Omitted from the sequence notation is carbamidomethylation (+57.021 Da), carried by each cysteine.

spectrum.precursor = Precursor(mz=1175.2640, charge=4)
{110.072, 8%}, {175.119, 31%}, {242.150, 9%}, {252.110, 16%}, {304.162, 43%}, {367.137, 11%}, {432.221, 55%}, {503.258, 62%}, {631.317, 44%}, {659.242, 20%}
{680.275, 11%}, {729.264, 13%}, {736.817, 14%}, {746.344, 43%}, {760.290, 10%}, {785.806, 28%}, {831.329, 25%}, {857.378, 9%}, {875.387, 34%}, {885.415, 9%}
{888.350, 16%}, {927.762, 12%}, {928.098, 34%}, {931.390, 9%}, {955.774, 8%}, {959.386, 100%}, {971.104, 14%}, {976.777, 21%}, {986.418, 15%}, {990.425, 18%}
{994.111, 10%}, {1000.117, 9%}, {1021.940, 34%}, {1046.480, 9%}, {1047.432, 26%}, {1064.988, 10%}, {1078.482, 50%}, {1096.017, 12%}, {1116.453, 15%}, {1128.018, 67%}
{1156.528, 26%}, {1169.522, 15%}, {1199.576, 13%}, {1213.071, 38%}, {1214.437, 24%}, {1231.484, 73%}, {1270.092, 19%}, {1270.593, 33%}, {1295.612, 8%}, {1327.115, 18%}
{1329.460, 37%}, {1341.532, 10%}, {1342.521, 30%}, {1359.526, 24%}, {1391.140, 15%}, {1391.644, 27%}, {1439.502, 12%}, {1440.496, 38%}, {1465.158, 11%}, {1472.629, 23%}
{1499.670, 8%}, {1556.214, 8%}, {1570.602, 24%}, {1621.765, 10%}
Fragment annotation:
110.072  immonium H
175.119  y1
242.150  int LQ
252.110  b2
304.162  y2
367.137  b3
432.221  y3
503.258  y4
631.317  y5
659.242  b5
680.275  y12-H3PO4²⁺
729.264  y12²⁺
736.817  y13-H3PO4²⁺
746.344  y6
760.290  b6
785.806  y13²⁺
831.329  b7
857.378  y7-H2O
875.387  y7
888.350  b8
927.762  b26³⁺
928.098  b26³⁺ 13C
931.390  a9
959.386  b9
976.777  b27³⁺
986.418  b18²⁺
1021.940  b19²⁺
1047.432  y9
1078.482  b20²⁺
1116.453  y10-H3PO4
1128.018  b21²⁺
1156.528  b22²⁺
1169.522  b11
1213.071  b23²⁺
1214.437  y10
1231.484  y11-H3PO4
1270.092  b24²⁺
1270.593  b24²⁺ 13C
1327.115  b25²⁺
1329.460  y11
1391.140  b26²⁺
1391.644  b26²⁺ 13C
1439.502  y12-H2O
1440.496  y12-NH3
1472.629  y13-H3PO4
1499.670  b28-NH3²⁺
1556.214  b29-NH3²⁺
1570.602  y13
Ranking:
1. HNDYETAGAPLSGNM(ox)M(ox)HIAIVGINNQM(ox)SLLQDS(ph)GDEDQAQER | 98%
Bond coverage: 30 of 41; From protein: Acetyl-CoA carboxylase 1 (ACC1, Q38970); Residues: 1160-1201; Protein's organism: Arabidopsis thaliana; Measured neutral mass: 4697.027 Da

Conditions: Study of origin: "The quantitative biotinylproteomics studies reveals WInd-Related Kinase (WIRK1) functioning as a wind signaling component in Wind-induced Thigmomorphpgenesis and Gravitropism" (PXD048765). Material from Arabidopsis thaliana was analysed. Sample conditions: material: aerial parts; treatment: wind 4 m/s for 5 min; genotype: MKK1-TurboID transgenic. Tandem mass spectra were obtained on Orbitrap Fusion Lumos.